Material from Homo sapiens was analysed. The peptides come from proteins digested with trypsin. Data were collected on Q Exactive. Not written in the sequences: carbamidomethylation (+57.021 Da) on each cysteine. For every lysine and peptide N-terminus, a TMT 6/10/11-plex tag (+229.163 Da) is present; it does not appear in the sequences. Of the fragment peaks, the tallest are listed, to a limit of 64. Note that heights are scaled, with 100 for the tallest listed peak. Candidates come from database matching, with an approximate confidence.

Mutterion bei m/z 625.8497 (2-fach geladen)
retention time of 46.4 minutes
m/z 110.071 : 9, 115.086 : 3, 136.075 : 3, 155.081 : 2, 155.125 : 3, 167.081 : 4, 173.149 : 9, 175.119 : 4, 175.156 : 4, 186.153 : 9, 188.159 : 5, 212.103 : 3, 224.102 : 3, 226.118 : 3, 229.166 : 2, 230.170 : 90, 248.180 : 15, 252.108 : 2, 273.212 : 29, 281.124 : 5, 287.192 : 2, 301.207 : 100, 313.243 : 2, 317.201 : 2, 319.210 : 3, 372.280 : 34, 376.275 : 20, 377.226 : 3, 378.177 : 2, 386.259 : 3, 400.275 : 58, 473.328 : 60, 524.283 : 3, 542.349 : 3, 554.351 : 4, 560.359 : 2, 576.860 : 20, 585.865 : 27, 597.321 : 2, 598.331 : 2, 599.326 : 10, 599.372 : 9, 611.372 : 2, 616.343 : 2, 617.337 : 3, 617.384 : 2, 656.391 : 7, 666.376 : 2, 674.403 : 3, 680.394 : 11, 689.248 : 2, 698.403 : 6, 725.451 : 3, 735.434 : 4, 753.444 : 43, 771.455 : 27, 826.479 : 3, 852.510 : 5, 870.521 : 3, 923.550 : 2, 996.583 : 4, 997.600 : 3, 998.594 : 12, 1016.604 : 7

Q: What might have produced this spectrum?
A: AVPGGS(ph)PK - very high

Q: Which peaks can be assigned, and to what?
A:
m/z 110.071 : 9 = unknown, 115.086 : 3 = unknown, 136.075 : 3 = unknown, 155.081 : 2 = internal PG, 155.125 : 3 = unknown, 167.081 : 4 = unknown, 173.149 : 9 = unknown, 175.119 : 4 = unknown, 175.156 : 4 = unknown, 186.153 : 9 = unknown, 188.159 : 5 = unknown, 212.103 : 3 = internal PGG, 224.102 : 3 = unknown, 226.118 : 3 = unknown, 229.166 : 2 = unknown, 230.170 : 90 = intact tag, 248.180 : 15 = unknown, 252.108 : 2 = unknown, 273.212 : 29 = a1, 281.124 : 5 = unknown, 287.192 : 2 = unknown, 301.207 : 100 = b1, 313.243 : 2 = unknown, 317.201 : 2 = unknown, 319.210 : 3 = unknown, 372.280 : 34 = a2, 376.275 : 20 = y1, 377.226 : 3 = y6-H3PO4^2, 378.177 : 2 = unknown, 386.259 : 3 = unknown, 400.275 : 58 = b2, 473.328 : 60 = y2, 524.283 : 3 = unknown, 542.349 : 3 = y3-H3PO4, 554.351 : 4 = b4, 560.359 : 2 = unknown, 576.860 : 20 = precursor-H3PO4^2, 585.865 : 27 = unknown, 597.321 : 2 = unknown, 598.331 : 2 = unknown, 599.326 : 10 = unknown, 599.372 : 9 = y4-H3PO4, 611.372 : 2 = b5, 616.343 : 2 = unknown, 617.337 : 3 = precursor-NH3^2, 617.384 : 2 = unknown, 656.391 : 7 = y5-H3PO4, 666.376 : 2 = unknown, 674.403 : 3 = unknown, 680.394 : 11 = b6-H3PO4, 689.248 : 2 = unknown, 698.403 : 6 = unknown, 725.451 : 3 = unknown, 735.434 : 4 = unknown, 753.444 : 43 = y6-H3PO4, 771.455 : 27 = unknown, 826.479 : 3 = unknown, 852.510 : 5 = y7-H3PO4, 870.521 : 3 = unknown, 923.550 : 2 = unknown, 996.583 : 4 = unknown, 997.600 : 3 = unknown, 998.594 : 12 = unknown, 1016.604 : 7 = unknown